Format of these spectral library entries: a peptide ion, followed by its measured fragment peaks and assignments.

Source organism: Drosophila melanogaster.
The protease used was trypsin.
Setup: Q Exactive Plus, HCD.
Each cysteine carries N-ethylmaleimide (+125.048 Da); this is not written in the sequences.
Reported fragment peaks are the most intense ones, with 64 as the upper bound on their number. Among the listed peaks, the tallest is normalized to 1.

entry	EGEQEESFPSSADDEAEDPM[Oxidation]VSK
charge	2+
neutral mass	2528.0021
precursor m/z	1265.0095
# Ion m/z	abundance	Ion
177.073	0.05
177.185	0.04
187.071	0.04	b2
234.145	0.08	y2
240.098	0.03	internal-EQ-H2O
241.082	0.06	internal-EE-H2O
258.109	0.10	internal-EQ
259.093	0.03	internal-EE
298.103	0.06	b3-H2O
315.130	0.07	internal-GEQ
316.114	0.03	b3
333.214	0.03	y3
352.114	0.02
369.141	0.05	internal-EQE-H2O
370.125	0.03
387.151	0.09	internal-EQE
408.152	0.03
426.163	0.11	b4-H2O
427.146	0.04	b4-NH3
444.172	0.07	b4
513.303	0.10	y5-CH4SO
538.179	0.03
555.205	0.14	b5-H2O
556.191	0.03	b5-NH3
573.216	0.11	b5
577.302	0.62	y5
628.331	0.02	y6-CH4SO
660.259	0.03
684.248	0.12	b6-H2O
692.329	0.12	y6
702.258	0.10	b6
753.272	0.08
771.280	0.10	b7-H2O
773.291	0.03
789.297	0.12	b7
797.331	0.02	y15++
807.317	0.03
821.371	0.05	y7
892.412	0.08	y8
900.339	0.07
901.331	0.04
902.331	0.04
908.363	0.03	a8
918.347	0.15	b8-H2O
936.357	0.15	b8
1017.365	0.17
1021.449	0.06	y9
1136.471	0.04	y10
1164.434	0.04
1251.500	0.07	y11
1322.538	0.07	y12
1345.581	0.02	y13-CH4SO
1409.572	0.07	y13
1496.605	0.06	y14
1529.660	0.22	y15-CH4SO
1575.640	0.07	y15-H2O
1593.659	1.00	y15
1637.617	0.03	b15
1676.730	0.03	y16-CH4SO
1740.725	0.13	y16
1763.759	0.04	y17-CH4SO
1827.760	0.14	y17
1952.722	0.04	b18
1956.788	0.04	y18
Estimated confidence: 99%

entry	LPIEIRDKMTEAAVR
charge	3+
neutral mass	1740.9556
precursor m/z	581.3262
# Ion m/z	abundance	Ion
120.081	0.08
128.107	0.02
129.102	0.10
130.087	0.02
136.076	0.12
143.118	0.06	internal-AV-CO
145.097	0.02
147.113	0.04
157.134	0.02
171.113	0.04	internal-AV
173.093	0.02
173.129	0.04
175.119	0.09	y1
183.113	0.02
183.149	0.22	a2
197.129	0.03
200.140	0.03
201.124	0.04
211.144	0.14	b2
215.140	0.04	internal-IE-CO
216.098	0.03
223.842	0.04
225.197	0.04
228.135	0.03
240.098	0.02
243.134	0.02	internal-IE
244.166	0.02
249.160	0.04
253.192	0.05
254.151	0.03
340.187	0.02	internal-PIE
416.262	0.08	y4
426.752	0.04
432.246	0.02
453.273	0.02	b4
454.272	0.03
492.273	0.06
501.263	0.03
511.283	0.03	y13+++
537.629	0.06
538.311	0.02
543.298	0.03
543.632	1.00	y14+++
575.325	0.03	prec-H2O+++
575.655	0.04	prec-NH3+++
589.314	0.02
642.355	0.02
645.355	0.16	y11++
689.385	0.02
700.874	0.05	y12-H2O++
701.363	0.03	y12-NH3++
704.369	0.02
709.876	0.31	y12++
742.057	0.02
746.366	0.02
756.909	0.02
757.914	0.02
766.417	0.55	y13++
777.395	0.04	y7
786.906	0.04
806.432	0.02	y14-NH3++
814.943	0.40	y14++
1001.520	0.05
1162.647	0.02
Estimated confidence: 99%

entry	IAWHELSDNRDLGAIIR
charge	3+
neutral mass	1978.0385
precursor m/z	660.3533
# Ion m/z	abundance	Ion
136.076	0.30
147.113	0.28
157.097	0.09
157.134	0.12	a2
159.092	0.52	Imm-W
175.119	0.28	y1
185.128	0.08	b2
187.071	0.08
200.140	0.08
201.069	0.08
201.124	0.20
223.156	0.11
228.135	0.08
229.093	0.18
229.119	0.11
233.165	0.11
235.144	0.09
246.181	0.17
251.151	0.13
261.160	0.10
276.134	0.10
286.140	0.09	internal-DLG
324.146	0.13
342.178	0.09
375.170	0.08
507.792	0.08
508.266	0.08	b4
514.304	1.00	y9++
536.954	0.66	y14+++
542.330	0.23
593.305	0.28
598.980	0.58	y15+++
615.334	0.14	y11++
621.326	0.14
622.658	0.21	y16+++
641.398	0.10
642.430	0.09	y6
655.112	0.11
655.361	0.12
667.277	0.08
671.876	0.37	y12++
686.383	0.10
734.410	0.08
736.398	0.71	y13++
756.426	0.23
782.303	0.12
793.442	0.11
797.378	0.10
804.927	0.84	y14++
813.364	0.10
828.465	0.13
869.336	0.32
877.514	0.09
884.481	0.12
892.478	0.08
897.966	0.34	y15++
903.492	0.22
906.465	0.16
911.451	0.33
933.486	0.14	y16++
952.451	0.14	b8
977.505	0.18
1016.406	0.11
1032.543	0.14
Estimated confidence: 99%

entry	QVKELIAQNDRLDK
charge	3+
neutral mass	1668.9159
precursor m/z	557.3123
# Ion m/z	abundance	Ion
120.081	0.06
129.055	0.03
129.102	0.20	y1-H2O
130.086	0.08	y1-NH3
136.076	0.02
147.113	0.14	y1
165.076	0.04
175.119	0.05
182.129	0.07
183.113	0.07
185.165	0.08
200.103	0.02	internal-AQ
200.140	0.08	a2
210.124	0.05	b2-H2O
213.160	0.05
228.134	0.04	b2
266.166	0.04	y4++
288.203	0.03
333.221	0.10
339.203	0.02	b3-NH3
364.701	0.03
368.558	0.03
368.740	0.04
415.225	0.06
444.731	0.03	y7++
468.245	0.05	b4-NH3
480.250	0.10	y8++
481.605	0.03	y12+++
484.313	0.02	internal-KELI
525.259	0.03
531.325	0.03	y4
536.792	0.04	y9++
545.307	0.05
545.634	0.08
545.966	0.11
548.824	0.03
551.310	0.64	prec-H2O+++
551.641	1.00	prec-NH3+++
580.347	0.02	b5-H2O
581.330	0.07	b5-NH3
593.333	0.07	y10++
598.358	0.03	b5
614.293	0.02
618.346	0.12
625.556	0.05
646.355	0.04	y5
648.852	0.03	y11-H2O++
651.385	0.02
657.855	0.10	y11++
693.431	0.02	b6-H2O
694.415	0.04	b6-NH3
711.442	0.02	b6
721.902	0.15	y12++
753.408	0.05	b13-H2O++
753.905	0.08	b13-NH3++
760.398	0.11	y6
762.414	0.02	b13++
762.908	0.04
771.436	0.02	y13++
813.387	0.03
871.429	0.02	y7-NH3
888.452	0.07	y7
942.469	0.02	y8-NH3
959.491	0.11	y8
Estimated confidence: 99%

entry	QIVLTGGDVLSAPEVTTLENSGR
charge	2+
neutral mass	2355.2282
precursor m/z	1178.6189
# Ion m/z	abundance	Ion
175.119	0.04	y1
197.129	0.04
214.155	0.15	a2
227.103	0.04	internal-PE
232.140	0.03	y2
242.150	0.19	b2
319.173	0.04	y3
323.208	0.08	b3-H2O
324.192	0.08	b3-NH3
326.172	0.04	internal-PEV
331.125	0.05	internal-ENS
341.218	0.27	b3
433.215	0.09	y4
437.274	0.05	b4-NH3
444.209	0.05	internal-LENS
454.303	0.10	b4
481.278	0.04
519.293	0.13
525.268	0.05
537.340	0.04	b5-H2O
538.322	0.09	b5-NH3
543.278	0.09
555.351	0.06	b5
562.258	0.13	y5
594.361	0.04	b6-H2O
642.346	0.04
656.361	0.03
675.343	0.03	y6
755.432	0.04
766.409	0.04	b8-H2O
767.394	0.09	b8-NH3
770.402	0.04
776.392	0.08	y7
784.421	0.10	b8
865.481	0.06	b9-H2O
866.465	0.08	b9-NH3
877.437	0.16	y8
883.489	0.16	b9
976.504	0.07	y9
978.560	0.03	b10-H2O
979.548	0.04	b10-NH3
996.568	0.07	b10
1065.065	0.04
1065.583	0.06
1083.604	0.06	b11
1085.468	0.09
1136.630	0.06	b12-H2O
1154.644	0.04	b12
1169.620	0.17	prec-H2O++
1202.602	1.00	y11
1273.639	0.33	y12
1360.671	0.60	y13
1473.755	0.44	y14
1515.662	0.07
1572.825	0.14	y15
1687.849	0.05	y16
1688.862	0.06	y16 M+1
1744.885	0.11	y17
1801.893	0.31	y18
1836.766	0.05
1844.773	0.05
1902.943	0.27	y19
2016.026	0.14	y20
2115.087	0.03	y21
Estimated confidence: 99%

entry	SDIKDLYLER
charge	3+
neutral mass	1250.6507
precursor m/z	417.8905
# Ion m/z	abundance	Ion
87.056	0.04
87.100	0.03
97.169	0.06
102.055	0.03	Imm-E
110.071	0.05
112.087	0.03	Imm-R-NH3
115.051	0.06
115.087	0.08
119.049	0.03
120.081	0.12
129.102	0.58
130.086	0.09
131.082	0.05
136.076	1.00	Imm-Y
143.081	0.03
143.118	0.04
147.113	0.11
157.061	0.20
157.133	0.04
173.128	0.05
175.071	0.16	a2
175.119	0.41	y1
201.124	0.08	internal-DI-CO
203.066	0.12	b2
209.126	0.05	y3++
229.118	0.04	internal-DI
242.186	0.05	internal-IK
243.133	0.04	internal-LE
249.159	0.05
260.196	0.03
274.186	0.03
298.139	0.03	b3-H2O
304.162	0.40	y2
322.684	0.07
333.227	0.11
345.225	0.06
347.224	0.07
357.213	0.09	internal-DIK
369.260	0.03
381.706	0.07
400.219	0.06	y3-NH3
440.296	0.04
442.300	0.04
460.272	0.05
468.762	0.15	y7++
474.267	0.14
520.275	0.03	internal-KDLY
525.304	0.09	y8++
541.261	0.07	b5-H2O
557.333	0.06
559.272	0.17	b5
579.311	0.04
580.309	0.20	y4
582.814	0.05	y9++
644.360	0.04	a6
654.343	0.03	b6-H2O
662.348	0.05
672.356	0.22	b6
692.396	0.03
693.392	0.06	y5
693.442	0.07
808.421	0.24	y6
835.416	0.04	b7
936.508	0.04	y7
Estimated confidence: 99%